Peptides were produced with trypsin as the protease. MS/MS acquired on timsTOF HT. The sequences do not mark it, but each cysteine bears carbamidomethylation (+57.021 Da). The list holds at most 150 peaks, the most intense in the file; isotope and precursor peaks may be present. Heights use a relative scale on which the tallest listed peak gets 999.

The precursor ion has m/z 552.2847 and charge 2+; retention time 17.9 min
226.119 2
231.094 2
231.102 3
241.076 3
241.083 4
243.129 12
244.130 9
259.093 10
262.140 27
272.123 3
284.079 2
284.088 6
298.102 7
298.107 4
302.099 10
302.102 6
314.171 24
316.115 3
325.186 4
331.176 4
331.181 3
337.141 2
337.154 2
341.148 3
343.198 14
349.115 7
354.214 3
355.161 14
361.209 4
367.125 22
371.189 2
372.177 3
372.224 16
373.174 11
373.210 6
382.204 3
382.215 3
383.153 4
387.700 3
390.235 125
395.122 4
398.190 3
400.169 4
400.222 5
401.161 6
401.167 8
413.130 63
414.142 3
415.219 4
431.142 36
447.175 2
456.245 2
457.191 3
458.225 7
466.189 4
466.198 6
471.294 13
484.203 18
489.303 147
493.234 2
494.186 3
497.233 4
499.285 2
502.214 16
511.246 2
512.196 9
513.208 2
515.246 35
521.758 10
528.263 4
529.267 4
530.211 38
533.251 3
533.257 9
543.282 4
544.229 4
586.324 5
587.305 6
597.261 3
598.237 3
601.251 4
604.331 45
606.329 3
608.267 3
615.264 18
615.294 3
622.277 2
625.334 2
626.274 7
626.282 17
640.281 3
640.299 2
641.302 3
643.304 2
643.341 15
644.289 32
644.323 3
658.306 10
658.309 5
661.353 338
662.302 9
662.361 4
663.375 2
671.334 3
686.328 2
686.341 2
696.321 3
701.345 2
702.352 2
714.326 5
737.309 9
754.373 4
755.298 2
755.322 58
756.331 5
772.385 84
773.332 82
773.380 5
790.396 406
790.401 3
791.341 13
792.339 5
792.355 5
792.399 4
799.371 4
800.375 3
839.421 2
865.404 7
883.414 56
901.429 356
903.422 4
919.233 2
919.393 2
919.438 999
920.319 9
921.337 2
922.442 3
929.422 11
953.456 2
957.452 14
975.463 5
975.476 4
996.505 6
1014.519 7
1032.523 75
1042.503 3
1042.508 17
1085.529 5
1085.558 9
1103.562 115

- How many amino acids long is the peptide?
  The peptide has 10 residues.

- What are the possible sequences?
  AIEEGDVKDK (firm)

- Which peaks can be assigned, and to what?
  y2 262.140 | y3 390.235 | y4 489.303 | y5 604.331 | y6 661.353 | y6++ 331.181 | y7 790.396 | y8 919.438 | y9 1032.523 | b3 314.171 | b6 615.264 | b7 714.326 | b9 957.452 | y2-H2O 244.130 | y3-H2O 372.224 | y3-NH3 373.210 | y4-H2O 471.294 | y5-H2O 586.324 | y5-NH3 587.305 | y6-H2O 643.341 | y6-NH3 644.323 | y7-H2O 772.385 | y8-H2O 901.429 | y9-H2O 1014.519 | b7-H2O 696.321 | a7 686.341 | p-H2O++ 543.282 | p 1103.562 | internal EE-H2O 241.083 | internal EE 259.093 | internal GDV 272.123 | internal EGD-H2O 284.088 | internal EEG-H2O 298.102 | internal EGD 302.099 | internal EEG 316.115 | internal DVK 343.198 | internal IEE 372.177 | internal GDVK 400.222 | internal EGDV 401.167 | internal EEGD 431.142 | internal DVKD 458.225 | y6 13C 662.361